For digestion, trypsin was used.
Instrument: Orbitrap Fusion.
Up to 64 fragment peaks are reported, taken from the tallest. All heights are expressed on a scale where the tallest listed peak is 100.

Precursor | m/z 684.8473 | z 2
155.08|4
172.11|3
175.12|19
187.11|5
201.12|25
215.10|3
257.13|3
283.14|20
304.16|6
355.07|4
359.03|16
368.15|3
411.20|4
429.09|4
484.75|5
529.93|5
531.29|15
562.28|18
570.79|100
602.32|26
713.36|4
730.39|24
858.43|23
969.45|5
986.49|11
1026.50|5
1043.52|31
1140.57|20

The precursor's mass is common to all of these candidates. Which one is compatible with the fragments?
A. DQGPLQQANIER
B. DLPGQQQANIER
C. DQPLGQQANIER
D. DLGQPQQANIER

It is B, DLPGQQQANIER.

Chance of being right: 99%
Assignments: 155.08 -> internal-PG; 175.12 -> y1; 201.12 -> a2; 257.13 -> internal-QQ; 283.14 -> internal-PGQ; 304.16 -> y2; 411.20 -> internal-PGQQ; 484.75 -> y8-H2O++; 531.29 -> y4; 562.28 -> y10-NH3++; 570.79 -> y10++; 602.32 -> y5; 713.36 -> y6-NH3; 730.39 -> y6; 858.43 -> y7; 986.49 -> y8; 1026.50 -> y9-NH3; 1043.52 -> y9; 1140.57 -> y10